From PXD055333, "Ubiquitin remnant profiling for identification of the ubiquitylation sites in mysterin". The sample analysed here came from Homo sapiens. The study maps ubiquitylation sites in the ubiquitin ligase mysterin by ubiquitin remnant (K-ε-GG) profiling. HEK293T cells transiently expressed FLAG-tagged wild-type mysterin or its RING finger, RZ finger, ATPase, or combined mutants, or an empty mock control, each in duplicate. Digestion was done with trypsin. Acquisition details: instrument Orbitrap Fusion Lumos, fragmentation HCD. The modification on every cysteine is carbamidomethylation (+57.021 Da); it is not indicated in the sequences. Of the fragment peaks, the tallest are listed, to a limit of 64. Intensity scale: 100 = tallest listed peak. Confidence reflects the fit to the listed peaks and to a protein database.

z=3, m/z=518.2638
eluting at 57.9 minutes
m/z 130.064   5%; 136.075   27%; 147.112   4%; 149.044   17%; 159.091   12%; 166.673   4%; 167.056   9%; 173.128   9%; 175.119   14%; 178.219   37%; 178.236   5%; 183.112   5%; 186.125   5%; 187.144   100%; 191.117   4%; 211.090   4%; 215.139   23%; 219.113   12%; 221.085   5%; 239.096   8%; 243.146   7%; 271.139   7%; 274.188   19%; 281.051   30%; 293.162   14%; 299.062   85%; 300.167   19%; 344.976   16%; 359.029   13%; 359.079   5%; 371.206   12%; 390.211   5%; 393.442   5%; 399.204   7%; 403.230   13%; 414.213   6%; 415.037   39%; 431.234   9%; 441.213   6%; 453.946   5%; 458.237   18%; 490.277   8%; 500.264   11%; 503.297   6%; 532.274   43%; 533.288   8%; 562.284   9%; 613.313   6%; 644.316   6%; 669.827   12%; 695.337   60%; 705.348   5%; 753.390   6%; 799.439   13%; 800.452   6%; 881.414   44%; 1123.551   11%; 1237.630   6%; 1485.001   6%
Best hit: TLTNK(+114.04)WYEEVR
Probability: 99%
Alternative assignments: nothing close
Precursor error: +0.9 ppm; Matched intensity: 45%; Bonds covered: 8 of 10; From protein: Sodium/hydrogen exchanger 8 (SLC9A8, Q9Y2E8); Species: Homo sapiens; Stretches of unproven order: T1-L2, T3-N4
Identified fragments:
136.075 → immonium Y
159.091 → immonium W
175.119 → y1
187.144 → a2
215.139 → b2
274.188 → y2
403.230 → y3
441.213 → y6^2+
458.237 → internal TNK(+114.04)
532.274 → y4
562.284 → y7^2+
644.316 → internal TNK(+114.04)W
669.827 → y9^2+
695.337 → y5
881.414 → y6
1123.551 → y7